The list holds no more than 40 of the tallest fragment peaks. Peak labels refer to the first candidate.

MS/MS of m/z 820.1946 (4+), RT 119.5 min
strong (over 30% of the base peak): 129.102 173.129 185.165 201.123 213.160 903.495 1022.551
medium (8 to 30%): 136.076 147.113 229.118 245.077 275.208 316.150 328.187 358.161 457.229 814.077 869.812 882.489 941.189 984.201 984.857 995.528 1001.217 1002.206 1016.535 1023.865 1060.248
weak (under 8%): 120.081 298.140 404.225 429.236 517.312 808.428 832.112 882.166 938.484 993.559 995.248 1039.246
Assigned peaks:
129.102 → y1-H2O
136.076 → imm. Y
147.113 → y1
173.129 → internal SL-CO
185.165 → a2
201.123 → internal SL
213.160 → b2
229.118 → internal LD
245.077 → internal DE
275.208 → y2
328.187 → b3
358.161 → internal LDE
429.236 → a4
457.229 → b4
808.428 → y20+++
832.112 → y21+++
869.812 → y22+++
903.495 → y23+++
941.189 → y24+++
984.201 → y25+++
993.559 → y8
1022.551 → y26+++
1060.248 → y27+++
Proposed sequence: VLDELTLARADLEM(ox)QIESLKEELAYLKK
Confidence: 0.90
Modified residues: oxidation on M14
Precursor error: -1.0 ppm
Share of listed intensity explained: 77%
Bond coverage: 11 of 27
Stretches of unproven order: R9-K20, E21-L26

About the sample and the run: This one is from Homo sapiens. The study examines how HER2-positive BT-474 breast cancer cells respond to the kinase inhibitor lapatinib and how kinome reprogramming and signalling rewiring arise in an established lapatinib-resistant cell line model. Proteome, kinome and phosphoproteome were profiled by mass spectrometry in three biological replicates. Conditions of this sample: material: cultured breast cancer cells; fraction: 01. Protease for the digest: trypsin. The spectra were recorded with HCD fragmentation.